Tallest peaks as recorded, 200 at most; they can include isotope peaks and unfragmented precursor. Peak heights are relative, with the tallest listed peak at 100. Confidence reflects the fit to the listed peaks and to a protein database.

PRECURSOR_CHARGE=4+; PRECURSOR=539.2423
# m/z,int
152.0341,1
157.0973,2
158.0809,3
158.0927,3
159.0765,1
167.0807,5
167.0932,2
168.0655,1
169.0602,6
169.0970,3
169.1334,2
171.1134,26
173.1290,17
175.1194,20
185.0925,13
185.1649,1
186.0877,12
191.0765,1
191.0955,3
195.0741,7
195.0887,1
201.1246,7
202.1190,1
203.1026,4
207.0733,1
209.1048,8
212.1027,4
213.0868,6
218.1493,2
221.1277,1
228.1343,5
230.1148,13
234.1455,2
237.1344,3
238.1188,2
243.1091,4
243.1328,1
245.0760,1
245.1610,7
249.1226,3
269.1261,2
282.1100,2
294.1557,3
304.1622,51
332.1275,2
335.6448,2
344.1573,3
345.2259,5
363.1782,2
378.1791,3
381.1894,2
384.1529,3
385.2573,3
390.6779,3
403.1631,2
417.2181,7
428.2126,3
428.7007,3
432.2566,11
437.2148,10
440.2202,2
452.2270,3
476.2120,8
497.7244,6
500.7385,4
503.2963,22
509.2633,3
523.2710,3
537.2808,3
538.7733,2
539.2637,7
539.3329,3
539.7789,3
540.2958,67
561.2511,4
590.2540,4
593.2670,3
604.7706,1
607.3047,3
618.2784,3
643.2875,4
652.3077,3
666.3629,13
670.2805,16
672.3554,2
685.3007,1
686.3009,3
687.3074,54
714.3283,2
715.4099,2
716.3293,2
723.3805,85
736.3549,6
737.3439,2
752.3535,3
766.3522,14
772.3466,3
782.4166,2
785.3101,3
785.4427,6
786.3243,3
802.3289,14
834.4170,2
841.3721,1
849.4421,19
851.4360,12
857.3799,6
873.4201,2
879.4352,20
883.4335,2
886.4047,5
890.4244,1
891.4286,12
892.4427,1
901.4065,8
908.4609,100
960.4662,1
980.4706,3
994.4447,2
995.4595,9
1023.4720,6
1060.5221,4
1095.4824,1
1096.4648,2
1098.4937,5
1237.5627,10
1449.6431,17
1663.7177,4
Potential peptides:
* ETSGVHATFEGHVDPNGDER | 90%
Precursor error: -0.4 ppm
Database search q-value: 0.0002
Taxon: Streptomyces rimosus
Residues whose order the peaks leave open: E1-H6, A7-T8, F9-E10, G11-H12, G17-D18
Peak labels: 158.0927 y1-NH3, 175.1194 y1, 203.1026 a2, 213.0868 b2-H2O, 269.1261 internal-PNG, 294.1557 internal-GVH, 304.1622 y2, 335.6448 y6-NH3²⁺, 344.1573 y6²⁺, 381.1894 internal-SGVH, 384.1529 internal-DPNG, 476.2120 y4, 590.2540 y5, 593.2670 b6-H2O, 618.2784 b12-H2O²⁺, 670.2805 y6-NH3, 686.3009 y12²⁺, 687.3074 y6, 772.3466 y14²⁺, 785.3101 y7-NH3, 802.3289 y7, 901.4065 y8, 1095.4824 y10, 1098.4937 b11-H2O, 1449.6431 b14-H2O, 1663.7177 y15-NH3

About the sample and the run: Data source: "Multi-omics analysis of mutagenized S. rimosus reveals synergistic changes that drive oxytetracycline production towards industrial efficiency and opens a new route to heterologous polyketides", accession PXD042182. The biological material was derived from Streptomyces rimosus subsp. rimosus. Conditions of this sample: material: cells. For digestion, trypsin was used. The instrument was Q Exactive HF. Where isotope peaks gave a fragment's charge, it was converted to its singly charged m/z.